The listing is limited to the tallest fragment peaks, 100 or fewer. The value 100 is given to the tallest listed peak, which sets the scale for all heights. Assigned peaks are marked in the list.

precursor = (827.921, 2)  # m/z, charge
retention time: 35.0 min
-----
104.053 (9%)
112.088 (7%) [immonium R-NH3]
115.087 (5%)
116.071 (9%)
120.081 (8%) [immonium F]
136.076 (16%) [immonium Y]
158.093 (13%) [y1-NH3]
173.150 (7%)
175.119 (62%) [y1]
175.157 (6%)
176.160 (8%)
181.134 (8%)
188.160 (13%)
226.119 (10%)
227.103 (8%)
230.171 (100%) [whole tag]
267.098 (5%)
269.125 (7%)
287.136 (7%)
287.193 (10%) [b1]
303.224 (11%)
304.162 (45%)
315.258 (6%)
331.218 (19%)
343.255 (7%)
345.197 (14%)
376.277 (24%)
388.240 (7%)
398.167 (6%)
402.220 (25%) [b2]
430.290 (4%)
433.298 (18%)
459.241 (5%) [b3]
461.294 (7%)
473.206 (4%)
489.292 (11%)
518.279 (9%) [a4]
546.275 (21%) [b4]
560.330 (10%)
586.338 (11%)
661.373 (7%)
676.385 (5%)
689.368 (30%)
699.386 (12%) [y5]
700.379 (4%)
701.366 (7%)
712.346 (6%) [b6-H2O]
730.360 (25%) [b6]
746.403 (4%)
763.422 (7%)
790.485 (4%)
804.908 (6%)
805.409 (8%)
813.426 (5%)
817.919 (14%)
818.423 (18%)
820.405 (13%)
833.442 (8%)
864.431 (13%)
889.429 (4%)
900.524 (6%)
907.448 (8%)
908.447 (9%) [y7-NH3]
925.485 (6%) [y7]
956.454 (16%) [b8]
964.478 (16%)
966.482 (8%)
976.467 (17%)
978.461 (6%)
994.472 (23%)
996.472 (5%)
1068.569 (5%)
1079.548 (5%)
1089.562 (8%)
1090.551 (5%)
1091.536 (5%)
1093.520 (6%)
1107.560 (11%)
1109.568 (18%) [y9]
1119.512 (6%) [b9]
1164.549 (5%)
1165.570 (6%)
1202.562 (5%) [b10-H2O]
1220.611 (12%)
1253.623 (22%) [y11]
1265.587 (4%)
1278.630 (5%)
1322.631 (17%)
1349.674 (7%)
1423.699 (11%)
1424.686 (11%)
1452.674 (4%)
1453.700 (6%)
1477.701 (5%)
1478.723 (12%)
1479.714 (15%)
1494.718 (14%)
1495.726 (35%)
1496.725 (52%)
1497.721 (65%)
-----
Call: [TMT6plex]-GDGSPSPEYTLFR, probability 99%
Modified residues: a TMT 6/10/11-plex tag on the N-terminus
Elemental formula: C71[13C]4H112N17[15N]O24
Share of listed intensity explained: 31%
Bond coverage: 8 of 12
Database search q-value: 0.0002
Protein: Basal cell adhesion molecule (BCAM, P50895)
Observed mass: 1653.827 Da

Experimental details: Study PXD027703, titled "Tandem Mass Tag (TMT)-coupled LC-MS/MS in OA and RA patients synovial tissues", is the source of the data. The origin of the sample is Homo sapiens. Peptides were generated by digestion with trypsin. Fragmentation was carried out by HCD, with Q Exactive as the instrument.